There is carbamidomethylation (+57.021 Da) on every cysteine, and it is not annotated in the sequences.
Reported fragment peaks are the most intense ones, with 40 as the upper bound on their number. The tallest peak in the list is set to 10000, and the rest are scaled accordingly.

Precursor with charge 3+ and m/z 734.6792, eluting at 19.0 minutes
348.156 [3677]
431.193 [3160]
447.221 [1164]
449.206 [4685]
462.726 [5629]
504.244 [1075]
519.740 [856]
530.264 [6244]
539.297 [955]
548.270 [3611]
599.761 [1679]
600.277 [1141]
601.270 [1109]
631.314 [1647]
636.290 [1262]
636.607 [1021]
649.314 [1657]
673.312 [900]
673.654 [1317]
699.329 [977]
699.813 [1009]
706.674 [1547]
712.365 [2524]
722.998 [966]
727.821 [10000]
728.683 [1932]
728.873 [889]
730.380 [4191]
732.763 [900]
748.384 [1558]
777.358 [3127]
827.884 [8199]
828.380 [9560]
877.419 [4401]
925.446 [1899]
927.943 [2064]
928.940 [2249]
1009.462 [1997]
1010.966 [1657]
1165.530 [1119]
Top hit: SPYTVTVGQACNPGACHAVGR
ID confidence: 99%
Modifications: only the fixed ones
Calculated mass: 2201.0106 Da
Precursor error: +2.3 ppm
Share of listed intensity explained: 78%
Bond coverage: 11 of 20
Measured neutral mass: 2201.016 Da
Stretches of unproven order: S1-P2, G8-A10, P13-A15, H17-R21
Peak labels: b3 348.156 | b4-H2O 431.193 | b4 449.206 | y9²⁺ 462.726 | y10²⁺ 519.740 | b5-H2O 530.264 | y5 539.297 | b5 548.270 | y11²⁺ 599.761 | b6-H2O 631.314 | b6 649.314 | y19³⁺ 673.312 | y6 699.329 | y14²⁺ 727.821 | precursor-H2O³⁺ 728.683 | b7-H2O 730.380 | b7 748.384 | y15²⁺ 777.358 | y16²⁺ 827.884 | y16²⁺ isotope 828.380 | y17²⁺ 877.419 | y18²⁺ 927.943 | y19²⁺ 1009.462

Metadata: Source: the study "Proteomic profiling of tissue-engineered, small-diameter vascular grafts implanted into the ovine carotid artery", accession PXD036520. The sample material stems from Ovis aries. Proteomic profiling of biodegradable small-diameter tissue-engineered vascular grafts explanted from the sheep carotid artery after long-term implantation, to find molecular signatures of graft remodelling or failure. Grafts are compared with intact contralateral carotid arteries from the same animals. Proteins were proteolysed with trypsin. The measurements were made on timsTOF Pro.